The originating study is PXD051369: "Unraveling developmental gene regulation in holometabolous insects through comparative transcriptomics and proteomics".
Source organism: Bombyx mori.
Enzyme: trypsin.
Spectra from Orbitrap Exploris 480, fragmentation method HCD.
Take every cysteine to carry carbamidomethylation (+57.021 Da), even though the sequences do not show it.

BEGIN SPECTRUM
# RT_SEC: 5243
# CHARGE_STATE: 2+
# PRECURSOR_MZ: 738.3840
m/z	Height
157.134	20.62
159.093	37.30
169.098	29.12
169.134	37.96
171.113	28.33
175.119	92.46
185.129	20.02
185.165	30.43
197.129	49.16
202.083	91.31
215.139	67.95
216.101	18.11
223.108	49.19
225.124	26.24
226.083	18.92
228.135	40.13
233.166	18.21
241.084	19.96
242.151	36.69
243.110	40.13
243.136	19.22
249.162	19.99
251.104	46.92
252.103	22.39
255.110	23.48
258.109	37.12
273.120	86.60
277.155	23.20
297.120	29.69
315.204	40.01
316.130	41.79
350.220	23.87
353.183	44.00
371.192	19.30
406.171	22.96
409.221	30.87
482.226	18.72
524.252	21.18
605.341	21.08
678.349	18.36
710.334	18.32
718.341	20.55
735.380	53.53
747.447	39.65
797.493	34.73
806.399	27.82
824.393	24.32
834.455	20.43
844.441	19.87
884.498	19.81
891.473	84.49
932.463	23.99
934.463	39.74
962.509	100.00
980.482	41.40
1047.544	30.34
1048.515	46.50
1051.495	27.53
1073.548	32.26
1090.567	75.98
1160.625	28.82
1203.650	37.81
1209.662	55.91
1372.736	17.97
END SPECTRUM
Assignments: 175.119 y1; 202.083 b2; 228.135 internal AGV; 255.110 b3-H2O; 273.120 b3; 735.380 y6; 834.455 y7; 891.473 y8; 962.509 y9; 1073.548 y10-NH3; 1090.567 y10; 1203.650 y11
First choice: NSALQAGVGQIFDR
Assignment confidence: confident, 99%
Calculated monoisotopic mass: 1474.7528 Da
Precursor error: +0.4 ppm
Cleavages seen: 8 of 13
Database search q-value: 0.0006
Likely interfering peptide: ELQELVQYPVEHPDKFLK, 3+, precursor 738.06. Ions: 243.136 b2; 371.192 b3; 747.447 y6; 884.498 y7; 1209.662 y10; 1372.736 y11